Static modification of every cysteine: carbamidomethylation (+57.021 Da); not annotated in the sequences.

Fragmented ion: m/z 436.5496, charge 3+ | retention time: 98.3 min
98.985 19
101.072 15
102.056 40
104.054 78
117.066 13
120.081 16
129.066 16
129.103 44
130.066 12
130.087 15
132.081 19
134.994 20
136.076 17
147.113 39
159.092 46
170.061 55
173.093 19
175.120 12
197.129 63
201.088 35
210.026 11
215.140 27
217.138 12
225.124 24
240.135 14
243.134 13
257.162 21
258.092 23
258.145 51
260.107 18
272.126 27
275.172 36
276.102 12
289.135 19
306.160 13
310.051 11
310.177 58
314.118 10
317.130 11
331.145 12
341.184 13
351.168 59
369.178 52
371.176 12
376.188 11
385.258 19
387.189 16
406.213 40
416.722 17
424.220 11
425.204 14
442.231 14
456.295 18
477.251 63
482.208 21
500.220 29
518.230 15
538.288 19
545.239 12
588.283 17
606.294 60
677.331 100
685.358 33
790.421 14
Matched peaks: 147.11 [y1] | 275.17 [y2] | 406.21 [y3] | 477.25 [y4] | 606.29 [y5] | 677.33 [y6] | 790.42 [y7] | 243.13 [b2] | 387.19 [b4] | 518.23 [b5] | 129.10 [y1-H2O] | 130.09 [y1-NH3] | 257.16 [y2-H2O] | 258.15 [y2-NH3] | 588.28 [y5-H2O] | 225.12 [b2-H2O] | 369.18 [b4-H2O] | 500.22 [b5-H2O] | 102.06 [a1] | 215.14 [a2] | 173.09 [AE-CO internal] | 201.09 [AE internal] | 258.09 [GSM-H2O internal] | 260.11 [MQ internal] | 272.13 [AEA internal] | 276.10 [GSM internal] | 331.15 [AMQ internal] | 101.07 [imm Q] | 104.05 [imm M]
First choice: EIGSMIAEAMQK
P(correct): 99%
Modified residues: none
Molecular formula: C54H94N14O19S2
Explained intensity: 56%
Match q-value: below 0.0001
Observed mass: 1306.627 Da
Stretches of unproven order: E1-I2, G3-S4

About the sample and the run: Digested with trypsin. Measured on Q Exactive.